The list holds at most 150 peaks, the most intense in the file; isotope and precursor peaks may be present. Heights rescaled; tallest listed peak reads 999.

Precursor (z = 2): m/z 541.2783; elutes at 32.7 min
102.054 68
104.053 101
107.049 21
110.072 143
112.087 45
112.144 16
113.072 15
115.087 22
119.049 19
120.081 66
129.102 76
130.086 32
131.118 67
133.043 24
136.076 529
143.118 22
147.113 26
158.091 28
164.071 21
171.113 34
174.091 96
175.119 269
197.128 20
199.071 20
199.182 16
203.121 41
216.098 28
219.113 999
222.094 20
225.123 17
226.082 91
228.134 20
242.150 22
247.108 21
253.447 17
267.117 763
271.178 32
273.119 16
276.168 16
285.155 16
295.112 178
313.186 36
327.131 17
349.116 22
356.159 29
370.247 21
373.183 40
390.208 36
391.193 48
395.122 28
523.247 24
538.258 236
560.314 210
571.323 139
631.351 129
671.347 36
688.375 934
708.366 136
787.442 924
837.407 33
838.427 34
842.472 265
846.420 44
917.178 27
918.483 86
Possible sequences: {"YMVGAGINTR": "secure"}
Modified residues: none | Formula: C46H76N14O14S | Calculated monoisotopic mass: 1080.5386 Da | Backbone bonds with an ion: 8 of 9 | Residues the ladder does not order: G6-I7
Matched peaks: 104.053 (imm. M), 112.087 (imm. R-17), 136.076 (imm. Y), 143.118 (int. GI-28), 158.091 (y1-17), 171.113 (int. GI), 175.119 (y1), 216.098 (int. NT), 228.134 (int. IN), 242.150 (int. AGI), 267.117 (a2), 276.168 (y2), 285.155 (int. GIN), 295.112 (b2), 373.183 (y3-17), 390.208 (y3), 560.314 (y5), 631.351 (y6), 671.347 (y7-17), 688.375 (y7), 787.442 (y8), 918.483 (y9)

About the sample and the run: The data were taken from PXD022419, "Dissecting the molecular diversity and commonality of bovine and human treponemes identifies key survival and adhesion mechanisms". Conditions of this sample: organism: Treponema pedis; material: cell pellet. Proteolytic enzyme: trypsin. MS used: Q Exactive.